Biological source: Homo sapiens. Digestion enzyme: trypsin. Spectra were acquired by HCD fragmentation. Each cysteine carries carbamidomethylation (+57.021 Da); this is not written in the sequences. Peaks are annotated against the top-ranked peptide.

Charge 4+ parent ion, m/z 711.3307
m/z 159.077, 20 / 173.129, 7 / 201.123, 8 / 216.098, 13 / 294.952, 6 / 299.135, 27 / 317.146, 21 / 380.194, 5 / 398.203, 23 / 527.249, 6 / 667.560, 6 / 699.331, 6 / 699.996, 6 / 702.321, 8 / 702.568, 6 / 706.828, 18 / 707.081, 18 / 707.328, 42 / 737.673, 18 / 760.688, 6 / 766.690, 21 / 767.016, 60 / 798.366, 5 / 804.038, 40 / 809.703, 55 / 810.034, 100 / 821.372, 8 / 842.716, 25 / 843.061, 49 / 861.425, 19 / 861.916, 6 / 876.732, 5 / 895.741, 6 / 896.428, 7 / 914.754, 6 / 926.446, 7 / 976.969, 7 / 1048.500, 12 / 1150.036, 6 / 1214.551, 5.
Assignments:
mz,ion
821.372,y(8)
861.425,y(16)²⁺
1048.500,y(20)²⁺
699.331,y(20)³⁺
737.673,y(21)³⁺ +D
766.690,y(22)³⁺ +S
809.703,y(23)³⁺ +E
842.716,y(24)³⁺ +V
159.077,b(2) +TG
216.098,b(3) +G
317.146,b(4) +T
299.135,b(4)-H2O
398.203,b(5)-H2O
527.249,b(6)-H2O
706.828,precursor-H2O⁴⁺
707.081,precursor-NH3⁴⁺
173.129,int. TV-CO
201.123,int. TV
707.328,precursor-NH3⁴⁺ iso1
810.034,y(23)³⁺ iso1
Top candidate: TGGTVESDGSTESTGRLEEKGTGESQSR (confidence 0.90)
Modified residues: none
Elemental formula: C110H184N36O52
Error: +2.7 ppm
Protein match: Trinucleotide repeat-containing gene 6A protein (TNRC6A, Q8NDV7)
Measured neutral mass: 2841.294 Da
Stretches of unproven order: T1-G2, G9-E12, S13-K20, G21-R28